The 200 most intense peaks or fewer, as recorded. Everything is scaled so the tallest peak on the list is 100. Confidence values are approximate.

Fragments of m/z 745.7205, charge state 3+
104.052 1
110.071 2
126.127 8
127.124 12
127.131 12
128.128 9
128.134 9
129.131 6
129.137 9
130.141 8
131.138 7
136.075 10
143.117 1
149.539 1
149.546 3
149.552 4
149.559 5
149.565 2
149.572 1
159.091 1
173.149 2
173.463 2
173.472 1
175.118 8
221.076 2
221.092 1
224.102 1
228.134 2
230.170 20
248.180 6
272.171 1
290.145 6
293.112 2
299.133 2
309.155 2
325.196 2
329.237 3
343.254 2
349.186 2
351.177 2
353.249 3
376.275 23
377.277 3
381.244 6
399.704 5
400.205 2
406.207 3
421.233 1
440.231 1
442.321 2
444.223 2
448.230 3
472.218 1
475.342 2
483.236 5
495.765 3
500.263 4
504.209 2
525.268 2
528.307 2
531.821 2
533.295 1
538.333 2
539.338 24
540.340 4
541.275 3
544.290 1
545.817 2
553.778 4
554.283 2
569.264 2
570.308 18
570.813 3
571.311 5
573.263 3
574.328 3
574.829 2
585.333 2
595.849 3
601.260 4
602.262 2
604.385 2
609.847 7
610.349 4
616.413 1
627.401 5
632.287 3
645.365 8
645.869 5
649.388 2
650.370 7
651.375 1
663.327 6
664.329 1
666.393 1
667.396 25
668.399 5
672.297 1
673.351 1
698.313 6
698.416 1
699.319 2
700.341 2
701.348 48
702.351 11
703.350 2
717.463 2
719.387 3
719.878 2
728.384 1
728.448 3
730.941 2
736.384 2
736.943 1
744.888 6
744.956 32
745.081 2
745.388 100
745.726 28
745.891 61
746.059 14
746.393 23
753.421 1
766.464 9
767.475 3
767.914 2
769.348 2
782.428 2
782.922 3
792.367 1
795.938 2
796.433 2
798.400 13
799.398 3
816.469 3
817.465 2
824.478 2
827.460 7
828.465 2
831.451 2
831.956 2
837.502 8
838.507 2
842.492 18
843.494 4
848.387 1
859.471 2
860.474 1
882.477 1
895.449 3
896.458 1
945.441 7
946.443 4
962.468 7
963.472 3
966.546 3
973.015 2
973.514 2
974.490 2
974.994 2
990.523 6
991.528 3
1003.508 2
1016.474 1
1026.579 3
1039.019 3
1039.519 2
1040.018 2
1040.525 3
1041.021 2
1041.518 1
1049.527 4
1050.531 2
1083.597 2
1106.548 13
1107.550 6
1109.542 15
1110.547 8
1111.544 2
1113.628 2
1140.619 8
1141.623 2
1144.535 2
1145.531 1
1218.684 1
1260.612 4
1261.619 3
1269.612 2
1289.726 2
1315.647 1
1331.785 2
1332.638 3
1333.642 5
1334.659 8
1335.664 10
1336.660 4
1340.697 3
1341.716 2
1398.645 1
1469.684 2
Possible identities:
- (tmt)-PQDMPPPGGYEAVQYK(tmt) - very strong, 99%
Formula: C96[13C]8H157N21[15N]2O29S
Theoretical neutral mass: 2234.1447 Da
What each peak is: {"104.052": "immonium M", "126.127": "reporter ion", "127.124": "reporter ion", "127.131": "reporter ion", "128.128": "reporter ion", "128.134": "reporter ion", "129.131": "reporter ion", "129.137": "reporter ion", "130.141": "reporter ion", "131.138": "reporter ion", "136.075": "immonium Y", "230.170": "tag ion", "309.155": "PPGG internal", "349.186": "PPPG internal", "376.275": "y1", "377.277": "y1 13C", "406.207": "PPPGG internal", "472.218": "PPGGY internal", "504.209": "PGGYE internal", "539.338": "y2", "540.340": "y2 13C", "570.308": "b3", "571.311": "b3 13C", "601.260": "PPGGYE internal", "602.262": "PPGGYE internal 13C", "649.388": "y3-H2O", "650.370": "y3-NH3", "651.375": "y3-NH3 13C", "667.396": "y3", "668.399": "y3 13C", "673.351": "a4", "701.348": "b4", "702.351": "b4 13C", "703.350": "b4 13C2", "719.387": "y11^2", "766.464": "y4", "767.914": "y12^2", "798.400": "b5", "799.398": "b5 13C", "837.502": "y5", "838.507": "y5 13C", "895.449": "b6", "896.458": "b6 13C", "966.546": "y6", "974.490": "b7-H2O", "1049.527": "b8", "1050.531": "b8 13C", "1106.548": "b9", "1107.550": "b9 13C", "1269.612": "b10", "1340.697": "y10", "1398.645": "b11", "1469.684": "b12"}

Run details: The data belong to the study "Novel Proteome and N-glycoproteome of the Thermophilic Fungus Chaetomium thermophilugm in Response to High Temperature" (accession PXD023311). Sample species: Thermochaetoides thermophila. Proteolysis: trypsin. Which instrument and fragmentation? Q Exactive Plus and HCD.